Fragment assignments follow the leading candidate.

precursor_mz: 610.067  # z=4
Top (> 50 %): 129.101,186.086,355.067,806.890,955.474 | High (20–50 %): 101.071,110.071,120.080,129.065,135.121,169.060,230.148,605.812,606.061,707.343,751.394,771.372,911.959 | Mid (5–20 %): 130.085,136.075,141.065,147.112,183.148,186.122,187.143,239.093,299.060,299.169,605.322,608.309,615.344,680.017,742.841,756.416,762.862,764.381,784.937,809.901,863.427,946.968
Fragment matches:
y1 +K 147.112
y12++ 771.372
y13++ +A 806.890
y14++ +L 863.427
y15++ +P 911.959
y15+++ 608.309
y16++ +S 955.474
y17+++ +K 680.017
y19+++ +LT 751.394
b2 +GQ 186.086
b3 +L 299.169
b6 +TKS 615.344
b20+++ 764.381
y1-H2O 129.101
y1-NH3 130.085
y16-NH3++ 946.968
b2-NH3 169.060
b14-H2O++ 762.862
parent-NH3++++ 605.812
internal TK 230.148
imm Q 101.071
imm H 110.071
parent-NH3++++ 13C 606.061
Peptide call: GQLTKSPLAQMEEERREHVAK
ID confidence: 99%
Formula: C102H173N33O34S
Share of listed intensity explained: 66%
Cleavages seen: 9 of 20
Taxon: Homo sapiens

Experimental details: This sample is of Homo sapiens origin. The peptides come from proteins digested with trypsin. Acquired with HCD fragmentation.